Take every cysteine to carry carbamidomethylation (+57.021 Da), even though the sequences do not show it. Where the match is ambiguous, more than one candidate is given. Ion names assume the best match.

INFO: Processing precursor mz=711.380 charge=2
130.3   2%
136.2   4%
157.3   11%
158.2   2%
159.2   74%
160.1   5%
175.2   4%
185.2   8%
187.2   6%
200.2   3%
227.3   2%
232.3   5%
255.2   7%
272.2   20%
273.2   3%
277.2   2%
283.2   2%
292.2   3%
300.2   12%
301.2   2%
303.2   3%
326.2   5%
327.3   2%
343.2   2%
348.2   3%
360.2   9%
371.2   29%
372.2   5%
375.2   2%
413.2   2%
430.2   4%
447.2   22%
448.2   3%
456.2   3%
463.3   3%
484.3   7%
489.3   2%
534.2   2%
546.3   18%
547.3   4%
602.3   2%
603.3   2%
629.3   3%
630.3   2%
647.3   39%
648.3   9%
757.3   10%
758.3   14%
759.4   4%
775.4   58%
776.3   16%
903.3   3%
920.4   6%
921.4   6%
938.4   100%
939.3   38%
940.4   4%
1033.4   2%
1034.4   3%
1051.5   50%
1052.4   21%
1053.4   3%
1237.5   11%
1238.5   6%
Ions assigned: 175.2 y1; 232.3 y2; 303.2 y3; 360.2 y4; 447.2 y5; 546.3 y6; 775.4 y8; 938.4 y9; 1051.5 y10; 1237.5 y11; 185.2 b2; 371.2 b3; 484.3 b4; 430.2 y5-NH3; 920.4 y9-H2O; 921.4 y9-NH3; 1033.4 y10-H2O; 456.2 a4; 647.3 y7 or b5; 757.3 b6-H2O or y8-H2O; 758.3 b6-NH3 or y8-NH3; 159.2 immonium W; 372.2 b3+i; 448.2 y5+i; 547.3 y6+i; 776.3 y8+i; 939.3 y9+i; 1052.4 y10+i; 1238.5 y11+i
Best match: ALWLYQTVSGAGR (prob. 99%)
Chemical formula: C65H100N18O18
Matched intensity: 80%
Backbone bonds with an ion: 10 of 12
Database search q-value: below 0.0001
Measured neutral mass: 1420.745 Da
Order not shown by the fragments: A1-L2, Q6-T7

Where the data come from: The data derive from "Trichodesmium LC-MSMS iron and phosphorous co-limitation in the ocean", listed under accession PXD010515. The sample was obtained from Trichodesmium erythraeum IMS101. Experimental condition: strain: IMS101. Protease for the digest: trypsin. Run on Orbitrap Fusion. MS2 resolution: low (0.5 m/z tolerance).